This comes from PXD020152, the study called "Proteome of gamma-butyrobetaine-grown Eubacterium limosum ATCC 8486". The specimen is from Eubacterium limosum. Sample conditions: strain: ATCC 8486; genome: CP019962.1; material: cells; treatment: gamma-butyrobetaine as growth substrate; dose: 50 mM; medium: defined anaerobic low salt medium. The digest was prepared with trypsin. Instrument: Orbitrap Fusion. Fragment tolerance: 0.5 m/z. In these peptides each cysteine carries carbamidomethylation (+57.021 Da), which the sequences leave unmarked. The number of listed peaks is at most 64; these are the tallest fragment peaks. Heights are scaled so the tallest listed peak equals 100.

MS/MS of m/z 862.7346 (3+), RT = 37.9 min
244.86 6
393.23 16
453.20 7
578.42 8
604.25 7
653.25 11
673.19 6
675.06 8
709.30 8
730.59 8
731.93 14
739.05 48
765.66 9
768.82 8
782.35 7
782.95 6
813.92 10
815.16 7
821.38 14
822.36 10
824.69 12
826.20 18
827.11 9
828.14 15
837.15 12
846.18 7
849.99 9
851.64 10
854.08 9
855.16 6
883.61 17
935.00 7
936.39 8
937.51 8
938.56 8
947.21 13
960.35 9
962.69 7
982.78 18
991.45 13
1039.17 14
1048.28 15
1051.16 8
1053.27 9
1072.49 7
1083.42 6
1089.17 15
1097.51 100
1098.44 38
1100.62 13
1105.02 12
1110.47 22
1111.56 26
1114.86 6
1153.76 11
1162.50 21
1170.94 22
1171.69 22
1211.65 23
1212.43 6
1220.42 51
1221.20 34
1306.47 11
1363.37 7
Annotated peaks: 393.23 = y3+, 673.19 = b12-H2O++, 739.05 = b13++, 782.35 = b14++, 821.38 = y7+, 824.69 = y22+++, 826.20 = b15++, 883.61 = b16++, 936.39 = y8+, 991.45 = b18++, 1048.28 = b19++, 1097.51 = b20++, 1105.02 = y20++, 1110.47 = y10+, 1162.50 = y21++, 1170.94 = b21++, 1211.65 = b22-H2O++, 1220.42 = b22++, 1363.37 = b12+
Proposed sequence: DFDGDGYHLDEVLSSDSELVFVK, 0.99
Molecular formula: C115H168N26O42 | Precursor error: +0.4 ppm | Cleavages seen: 13 of 22 | Neutral mass: 2585.182 Da | Order taken from the database: G4-V12, S17-E18